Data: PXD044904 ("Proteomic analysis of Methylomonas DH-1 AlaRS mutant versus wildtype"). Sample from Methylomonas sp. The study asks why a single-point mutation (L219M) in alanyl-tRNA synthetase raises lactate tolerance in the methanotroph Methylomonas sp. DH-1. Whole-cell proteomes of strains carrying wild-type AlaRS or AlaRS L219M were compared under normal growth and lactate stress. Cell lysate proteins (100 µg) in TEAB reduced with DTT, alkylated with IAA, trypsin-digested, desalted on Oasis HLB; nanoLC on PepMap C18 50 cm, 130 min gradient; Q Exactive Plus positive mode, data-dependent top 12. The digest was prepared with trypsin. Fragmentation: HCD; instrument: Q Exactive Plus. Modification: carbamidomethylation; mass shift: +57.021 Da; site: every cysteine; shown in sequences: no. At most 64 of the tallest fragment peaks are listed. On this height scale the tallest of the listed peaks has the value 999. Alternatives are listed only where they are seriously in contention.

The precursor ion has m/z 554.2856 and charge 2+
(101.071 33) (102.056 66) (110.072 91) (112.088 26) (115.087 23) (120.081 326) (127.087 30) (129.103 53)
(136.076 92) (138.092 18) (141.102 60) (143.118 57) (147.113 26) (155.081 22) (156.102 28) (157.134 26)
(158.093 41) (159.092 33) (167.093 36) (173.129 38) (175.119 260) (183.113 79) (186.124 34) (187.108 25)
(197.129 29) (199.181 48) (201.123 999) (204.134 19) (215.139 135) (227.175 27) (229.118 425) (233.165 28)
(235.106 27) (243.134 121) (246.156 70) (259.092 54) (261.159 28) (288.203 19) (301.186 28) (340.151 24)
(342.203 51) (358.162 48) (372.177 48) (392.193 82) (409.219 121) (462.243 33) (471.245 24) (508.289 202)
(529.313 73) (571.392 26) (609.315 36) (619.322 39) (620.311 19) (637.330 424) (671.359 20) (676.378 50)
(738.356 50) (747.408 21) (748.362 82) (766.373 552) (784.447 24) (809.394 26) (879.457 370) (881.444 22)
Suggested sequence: DLLEEVYAR
Confidence in the match: almost certain, 99%
PTMs: none; Chemical formula: C49H78N12O17; Calculated monoisotopic mass: 1106.5608 Da; Bonds covered: 7 of 8; Order taken from the database: D1-L2
Identified fragments:
201.123 a2
766.373 y6
229.118 b2
637.330 y5
879.457 y7
175.119 y1
508.289 y4
215.139 int(LE-CO)
409.219 y3
243.134 int(LE)
136.076 immonium Y
748.362 y6-H2O
392.193 y3-NH3
246.156 y2
102.056 immonium E
259.092 int(EE)
342.203 b3
199.181 int(LL-CO)
358.162 int(EEV)
372.177 int(LEE)
158.093 y1-NH3
619.322 y5-H2O
227.175 int(LL)
235.106 int(YA)
112.088 immonium R-NH3
340.151 int(EEV-H2O)
471.245 b4